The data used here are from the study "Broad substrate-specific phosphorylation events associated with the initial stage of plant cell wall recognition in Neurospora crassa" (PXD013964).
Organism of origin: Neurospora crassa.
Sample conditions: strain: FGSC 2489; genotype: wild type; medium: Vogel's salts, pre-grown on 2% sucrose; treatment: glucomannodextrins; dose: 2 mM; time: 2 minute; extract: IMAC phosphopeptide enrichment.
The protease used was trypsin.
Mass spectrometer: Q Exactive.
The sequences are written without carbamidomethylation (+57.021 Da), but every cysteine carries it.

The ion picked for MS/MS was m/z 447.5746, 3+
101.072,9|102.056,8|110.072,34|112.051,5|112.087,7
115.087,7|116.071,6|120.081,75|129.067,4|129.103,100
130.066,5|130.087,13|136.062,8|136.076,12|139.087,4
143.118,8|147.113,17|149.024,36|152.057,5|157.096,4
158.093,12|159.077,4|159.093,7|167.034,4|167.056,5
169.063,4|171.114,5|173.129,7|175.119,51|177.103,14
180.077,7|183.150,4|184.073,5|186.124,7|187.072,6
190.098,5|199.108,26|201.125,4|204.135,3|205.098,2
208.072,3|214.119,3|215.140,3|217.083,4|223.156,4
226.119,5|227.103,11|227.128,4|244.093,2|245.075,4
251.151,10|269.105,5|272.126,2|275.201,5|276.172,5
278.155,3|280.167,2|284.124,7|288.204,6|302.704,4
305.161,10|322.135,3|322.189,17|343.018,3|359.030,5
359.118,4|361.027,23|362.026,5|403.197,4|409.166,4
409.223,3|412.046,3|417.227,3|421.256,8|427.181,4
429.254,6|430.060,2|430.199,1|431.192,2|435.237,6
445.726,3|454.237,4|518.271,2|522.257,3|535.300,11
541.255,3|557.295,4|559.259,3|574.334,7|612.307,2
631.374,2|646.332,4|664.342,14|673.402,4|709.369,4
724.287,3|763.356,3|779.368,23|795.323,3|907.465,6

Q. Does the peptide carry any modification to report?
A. No modifications to list.

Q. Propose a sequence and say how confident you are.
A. {"HMASLQVGQTIR": "99%"}

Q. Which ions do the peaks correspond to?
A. immonium Q = 101.072; immonium H = 110.072; immonium R-NH3 = 112.087; y1-NH3 = 158.093; y1 = 175.119; y3-H2O(2+) = 186.124; b2 = 269.105; y2 = 288.204; b3-H2O = 322.135; b4-H2O = 409.166; b4 = 427.181; b5-H2O = 522.257; y5 = 574.334; y6 = 673.402

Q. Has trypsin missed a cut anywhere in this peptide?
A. No missed sites.

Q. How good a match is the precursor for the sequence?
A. The calculated value is m/z 447.5750, and the resulting error is -0.8 ppm.

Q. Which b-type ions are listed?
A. b2 and b4.

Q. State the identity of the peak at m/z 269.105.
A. Peak at m/z 269.105, assigned b2: the first 2 residues (HM), charge 1+.